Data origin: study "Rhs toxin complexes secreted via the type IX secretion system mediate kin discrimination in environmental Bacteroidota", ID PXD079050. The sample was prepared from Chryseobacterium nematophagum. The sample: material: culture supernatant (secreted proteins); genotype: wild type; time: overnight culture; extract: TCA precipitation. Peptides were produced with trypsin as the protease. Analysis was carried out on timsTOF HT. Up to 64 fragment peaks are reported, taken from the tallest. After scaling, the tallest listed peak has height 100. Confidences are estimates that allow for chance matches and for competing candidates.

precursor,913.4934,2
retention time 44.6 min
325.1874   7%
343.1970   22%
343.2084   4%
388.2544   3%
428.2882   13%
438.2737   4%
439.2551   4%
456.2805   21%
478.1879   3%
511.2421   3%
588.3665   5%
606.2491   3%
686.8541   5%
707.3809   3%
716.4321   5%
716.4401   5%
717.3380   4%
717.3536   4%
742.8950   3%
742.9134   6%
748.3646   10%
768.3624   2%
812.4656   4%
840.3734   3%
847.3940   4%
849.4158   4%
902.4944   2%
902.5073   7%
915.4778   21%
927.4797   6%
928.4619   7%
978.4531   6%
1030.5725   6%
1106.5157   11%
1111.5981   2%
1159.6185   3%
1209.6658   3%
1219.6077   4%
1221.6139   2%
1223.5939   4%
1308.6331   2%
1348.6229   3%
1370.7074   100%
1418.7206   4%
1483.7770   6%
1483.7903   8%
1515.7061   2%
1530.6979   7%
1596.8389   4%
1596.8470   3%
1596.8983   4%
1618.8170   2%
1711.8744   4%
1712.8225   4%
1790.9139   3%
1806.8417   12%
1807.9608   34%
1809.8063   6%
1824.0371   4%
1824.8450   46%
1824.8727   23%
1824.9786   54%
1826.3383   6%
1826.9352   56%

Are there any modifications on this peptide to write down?
The answer is no.

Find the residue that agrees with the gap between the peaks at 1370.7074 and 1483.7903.
Measured gap 113.0829 versus residue mass 113.0841: a match to leucine or isoleucine (L/I).

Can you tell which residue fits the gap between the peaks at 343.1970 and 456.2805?
The gap equals 113.0835 and corresponds to leucine or isoleucine (L/I), which has a residue mass of 113.0841.

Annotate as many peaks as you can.
| m/z | ion |
|---|---|
| 388.2544 | y(3) |
| 588.3665 | y(5) |
| 716.4321 | y(6) |
| 902.5073 | y(7) |
| 1030.5725 | y(8) |
| 1159.6185 | y(9) |
| 1370.7074 | y(11) |
| 1483.7903 | y(12) |
| 1596.8983 | y(13) |
| 343.1970 | b(3) |
| 456.2805 | b(4) |
| 325.1874 | b(3)-H2O |
| 438.2737 | b(4)-H2O |
| 439.2551 | b(4)-NH3 |
| 428.2882 | a(4) |

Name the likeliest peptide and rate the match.
QTIIPNEQWQTVQLK, 99%
Likely also present: YQGQELQETGFYSFK [z=2] - b(5) 606.2491, y(6) 748.3646, b(7) 847.3940, y(7) 849.4158, y(8) 978.4531, y(9) 1106.5157